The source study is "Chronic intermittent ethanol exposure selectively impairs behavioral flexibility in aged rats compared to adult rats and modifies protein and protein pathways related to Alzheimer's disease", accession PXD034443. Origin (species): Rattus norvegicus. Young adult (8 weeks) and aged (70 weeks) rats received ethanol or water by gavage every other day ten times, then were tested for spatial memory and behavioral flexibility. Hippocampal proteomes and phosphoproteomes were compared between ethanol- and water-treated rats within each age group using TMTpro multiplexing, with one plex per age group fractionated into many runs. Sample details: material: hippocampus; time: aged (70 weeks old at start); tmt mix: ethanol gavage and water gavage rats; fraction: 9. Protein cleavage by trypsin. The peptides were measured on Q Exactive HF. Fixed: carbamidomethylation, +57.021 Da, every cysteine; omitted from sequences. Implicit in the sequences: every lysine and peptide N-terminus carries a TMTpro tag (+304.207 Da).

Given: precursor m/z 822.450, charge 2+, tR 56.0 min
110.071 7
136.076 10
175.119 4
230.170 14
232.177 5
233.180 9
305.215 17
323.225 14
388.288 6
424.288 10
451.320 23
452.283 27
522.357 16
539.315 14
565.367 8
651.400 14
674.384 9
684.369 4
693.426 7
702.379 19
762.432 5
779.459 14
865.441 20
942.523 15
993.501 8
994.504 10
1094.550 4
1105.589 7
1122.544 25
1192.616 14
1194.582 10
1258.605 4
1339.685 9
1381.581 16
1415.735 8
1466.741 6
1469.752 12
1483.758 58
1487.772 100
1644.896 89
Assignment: FSYYQEAK (prob. 99%)
PTMs: only the fixed ones; Formula: C65[13C]14H116N12[15N]4O21; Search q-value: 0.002; Order not fixed by the main ion series: none
Assignments:
110.071 7 ?
136.076 10 immonium Y
175.119 4 ?
230.170 14 ?
232.177 5 ?
233.180 9 ?
305.215 17 cleaved tag
323.225 14 ?
388.288 6 ?
424.288 10 a1
451.320 23 y1
452.283 27 b1
522.357 16 y2
539.315 14 b2
565.367 8 ?
651.400 14 y3
674.384 9 a3
684.369 4 b3-H2O
693.426 7 ?
702.379 19 b3
762.432 5 y4-NH3
779.459 14 y4
865.441 20 b4
942.523 15 y5
993.501 8 b5
994.504 10 ?
1094.550 4 a6
1105.589 7 y6
1122.544 25 b6
1192.616 14 y7
1194.582 10 ?
1258.605 4 ?
1339.685 9 ?
1381.581 16 ?
1415.735 8 ?
1466.741 6 ?
1469.752 12 ?
1483.758 58 ?
1487.772 100 ?
1644.896 89 ?